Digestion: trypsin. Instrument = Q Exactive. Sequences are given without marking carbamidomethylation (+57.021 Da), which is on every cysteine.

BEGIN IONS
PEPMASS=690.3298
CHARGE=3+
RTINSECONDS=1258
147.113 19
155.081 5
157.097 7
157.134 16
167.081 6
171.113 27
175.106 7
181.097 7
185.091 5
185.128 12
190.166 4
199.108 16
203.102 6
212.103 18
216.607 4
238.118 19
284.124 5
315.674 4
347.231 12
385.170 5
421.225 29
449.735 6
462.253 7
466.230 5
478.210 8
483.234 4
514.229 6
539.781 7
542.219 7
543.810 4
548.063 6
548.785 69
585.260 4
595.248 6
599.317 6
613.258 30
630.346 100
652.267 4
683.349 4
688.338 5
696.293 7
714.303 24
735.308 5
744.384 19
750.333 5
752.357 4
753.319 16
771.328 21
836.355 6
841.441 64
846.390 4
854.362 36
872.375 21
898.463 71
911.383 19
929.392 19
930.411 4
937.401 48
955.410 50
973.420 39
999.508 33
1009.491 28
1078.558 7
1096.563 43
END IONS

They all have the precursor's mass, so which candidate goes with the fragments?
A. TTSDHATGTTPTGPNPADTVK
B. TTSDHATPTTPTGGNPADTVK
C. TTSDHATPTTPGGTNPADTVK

Option A: TTSDHATGTTPTGPNPADTVK. Matching b and y ions: 20 for A, 10 for B and 10 for C.

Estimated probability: 0.99
Assignments: 147.11 (y(1)), 155.08 (GP internal), 171.11 (TP-CO internal), 175.11 (a(2)), 181.10 (TP-H2O internal), 185.09 (b(2)-H2O), 199.11 (TP internal), 203.10 (b(2)), 212.10 (PN internal), 284.12 (PAD internal), 315.67 (y(6) 2+), 347.23 (y(3)), 385.17 (PADT internal), 421.23 (y(8) 2+), 449.74 (y(9) 2+), 462.25 (y(4)), 478.21 (b(10)-H2O 2+), 514.23 (a(5)), 539.78 (y(11)-H2O 2+), 542.22 (b(5)), 548.79 (y(11) 2+), 585.26 (a(6)), 595.25 (b(6)-H2O), 613.26 (b(6)), 630.35 (y(6)), 696.29 (b(7)-H2O), 714.30 (b(7)), 744.38 (y(7)), 753.32 (b(8)-H2O), 771.33 (b(8)), 841.44 (y(8)), 854.36 (b(9)-H2O), 872.38 (b(9)), 898.46 (y(9)), 955.41 (b(10)-H2O), 973.42 (b(10)), 999.51 (y(10)), 1078.56 (y(11)-H2O), 1096.56 (y(11))